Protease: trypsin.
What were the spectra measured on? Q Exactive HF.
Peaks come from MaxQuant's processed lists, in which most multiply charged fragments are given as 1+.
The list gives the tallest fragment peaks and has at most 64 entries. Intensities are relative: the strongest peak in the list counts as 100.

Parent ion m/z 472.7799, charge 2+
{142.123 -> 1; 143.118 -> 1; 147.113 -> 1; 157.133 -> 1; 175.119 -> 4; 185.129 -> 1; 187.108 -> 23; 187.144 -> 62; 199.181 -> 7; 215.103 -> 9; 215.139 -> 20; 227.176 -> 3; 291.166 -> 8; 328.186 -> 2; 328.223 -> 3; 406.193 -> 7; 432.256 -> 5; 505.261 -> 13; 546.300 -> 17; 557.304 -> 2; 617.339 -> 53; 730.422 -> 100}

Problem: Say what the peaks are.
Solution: y1 = 175.12 | y4 = 432.26 | y5 = 546.30 | y6 = 617.34 | y7 = 730.42 | b2 = 215.14 | b3 = 328.22 | a2 = 187.14 | internal LA-CO = 157.13 | internal LA = 185.13 | internal IL-CO = 199.18 | internal IL = 227.18

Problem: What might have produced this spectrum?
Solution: TILANGSLR
Reliability: 99%